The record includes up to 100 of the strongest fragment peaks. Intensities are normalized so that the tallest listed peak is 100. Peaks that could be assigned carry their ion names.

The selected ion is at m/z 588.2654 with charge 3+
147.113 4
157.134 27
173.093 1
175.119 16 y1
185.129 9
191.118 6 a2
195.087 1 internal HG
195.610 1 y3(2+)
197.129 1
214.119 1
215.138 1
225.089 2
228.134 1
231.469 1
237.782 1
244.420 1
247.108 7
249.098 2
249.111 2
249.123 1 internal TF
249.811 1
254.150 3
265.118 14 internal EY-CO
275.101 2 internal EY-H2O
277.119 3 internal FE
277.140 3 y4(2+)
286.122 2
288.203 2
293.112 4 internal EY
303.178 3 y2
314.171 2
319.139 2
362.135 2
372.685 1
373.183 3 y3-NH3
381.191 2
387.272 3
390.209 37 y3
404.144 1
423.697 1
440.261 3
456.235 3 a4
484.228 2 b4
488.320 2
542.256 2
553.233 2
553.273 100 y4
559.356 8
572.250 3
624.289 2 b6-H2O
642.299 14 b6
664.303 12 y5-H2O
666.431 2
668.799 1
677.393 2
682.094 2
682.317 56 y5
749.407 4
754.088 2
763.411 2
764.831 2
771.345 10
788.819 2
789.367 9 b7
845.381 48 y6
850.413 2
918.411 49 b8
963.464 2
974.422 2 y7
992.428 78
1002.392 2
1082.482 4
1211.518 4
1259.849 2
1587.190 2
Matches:
  FAQHGTFEYEYSQR (prob. 0.99)
PTMs: none
Chemical formula: C80H107N21O25
Calculated monoisotopic mass: 1761.7747 Da
Precursor mass error: -0.2 ppm
Matched intensity: 63%
Cleavages seen: 9 of 13
Protein match: Splicing factor, proline- and glutamine-rich (Sfpq, Q8VIJ6)
Taxon: Mus musculus
Neutral mass: 1761.774 Da

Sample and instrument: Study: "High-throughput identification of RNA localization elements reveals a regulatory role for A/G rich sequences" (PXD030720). The sample was prepared from Mus musculus. The sample: material: RNA pull-down eluate from differentiated neuronal cell lysate; extract: desthiobiotinylated RNA affinity purification. The enzyme used for digestion was trypsin. The mass spectrometer was Q Exactive HF. Processing: isotope clusters collapsed and converted to charge 1; other peaks left as measured.